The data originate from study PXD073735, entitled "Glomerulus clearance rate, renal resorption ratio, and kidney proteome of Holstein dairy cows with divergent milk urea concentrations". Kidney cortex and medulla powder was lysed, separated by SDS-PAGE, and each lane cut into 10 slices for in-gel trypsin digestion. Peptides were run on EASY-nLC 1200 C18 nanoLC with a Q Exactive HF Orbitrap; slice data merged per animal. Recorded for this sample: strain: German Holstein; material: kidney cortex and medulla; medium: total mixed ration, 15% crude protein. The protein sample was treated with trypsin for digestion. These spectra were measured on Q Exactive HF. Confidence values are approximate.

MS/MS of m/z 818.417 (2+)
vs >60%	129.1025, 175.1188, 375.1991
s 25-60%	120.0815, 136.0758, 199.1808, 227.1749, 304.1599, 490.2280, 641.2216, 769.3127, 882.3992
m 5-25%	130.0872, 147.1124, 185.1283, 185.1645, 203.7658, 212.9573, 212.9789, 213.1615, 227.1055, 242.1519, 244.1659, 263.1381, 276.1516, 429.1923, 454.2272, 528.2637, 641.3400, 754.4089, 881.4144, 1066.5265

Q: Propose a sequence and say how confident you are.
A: LLVDEAILKC(triox)DAER
How sure: fairly high, 90%
Runners-up: none close

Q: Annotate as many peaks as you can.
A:
- y1, 175.1188
- y2, 304.1599
- y3, 375.1991
- y4, 490.2280
- y5, 641.2216
- y6, 769.3127
- y7, 882.3992
- y9, 1066.5265
- b2, 227.1749
- b6, 641.3400
- a2, 199.1808
- int. AI, 185.1283
- int. LV-CO, 185.1645
- int. LV, 213.1615

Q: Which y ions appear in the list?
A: y1, y2, y3, y4, y5, y6, y7 and y9.

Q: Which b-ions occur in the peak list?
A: b2 and b6.

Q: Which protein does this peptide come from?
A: Serine--tRNA ligase, cytoplasmic (SARS1, Q9GMB8), residues 108 to 121.

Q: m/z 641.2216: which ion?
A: m/z 641.2216: y5, the last 5 residues (CDAER), charge 1+.